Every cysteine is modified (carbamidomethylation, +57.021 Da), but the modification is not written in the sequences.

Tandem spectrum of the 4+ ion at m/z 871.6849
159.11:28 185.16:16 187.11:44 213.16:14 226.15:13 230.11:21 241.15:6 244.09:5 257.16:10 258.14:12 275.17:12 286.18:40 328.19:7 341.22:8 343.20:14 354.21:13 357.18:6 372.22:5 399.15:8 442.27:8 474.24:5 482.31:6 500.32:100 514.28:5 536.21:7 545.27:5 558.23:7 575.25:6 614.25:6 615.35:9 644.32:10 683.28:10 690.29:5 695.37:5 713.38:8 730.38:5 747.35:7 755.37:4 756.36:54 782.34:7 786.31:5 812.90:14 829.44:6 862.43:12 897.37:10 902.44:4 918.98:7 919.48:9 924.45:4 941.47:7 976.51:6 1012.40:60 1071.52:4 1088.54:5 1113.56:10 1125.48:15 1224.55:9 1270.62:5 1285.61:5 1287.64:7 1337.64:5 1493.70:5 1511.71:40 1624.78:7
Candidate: SVVLDQANNFQAMTQLVIPEGDHFVDDPKQK
Match probability: 99%
Competing matches: none found
PTMs: none
Formula: C153H239N41O50S
Mass error: -1.0 ppm
Bonds covered: 19 of 30
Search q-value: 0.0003
Residues the ladder does not order: S1-V2, L4-D5, Q6-A7, Q11-A12, M13-Q15, P19-E20, G21-D22, P28-K29, Q30-K31
Fragment annotation:
- 500.32: y4+
- 756.36: y13++
- 187.11: b2+
- 286.18: b3+
- 1511.71: y13+
- 159.11: a2+
- 230.11: internal TQ
- 185.16: internal VL-CO
- 213.16: internal VL
- 343.20: internal TQL
- 812.90: y14++
- 226.15: internal PK
- 354.21: internal PKQ
- 275.17: y2+
- 258.14: y2-NH3+
- 862.43: y15++
- 683.28: internal PEGDHF
- 257.16: y2-H2O+
- 1113.56: y9+
- 615.35: y5+
- 919.48: y16++ iso1
- 442.27: internal TQLV
- 713.38: b7+
- 399.15: internal PEGD
- 341.22: internal QLV
- 1624.78: y14+
- 941.47: b9+
- 747.35: y13-H2O++
- 328.19: internal VLD
- 536.21: internal PEGDH
- 918.98: y16++
- 1287.64: b12+
- 976.51: y8+
- 357.18: y6-NH3++
- 482.31: y4-H2O+
- 829.44: y7+
- 730.38: y6+
- 1088.54: b10+
- 1285.61: y11+
- 474.24: internal MTQL
- 695.37: b7-H2O+
- 244.09: internal DQ
- 1493.70: y13-H2O+
- 514.28: b5+
- 924.45: y24+++

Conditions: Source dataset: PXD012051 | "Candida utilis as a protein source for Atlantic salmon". In terms of species, the sample is from Salmo salar. The sample: material: blood plasma. The peptides result from digestion with trypsin. Mass spectrometer used: Q Exactive.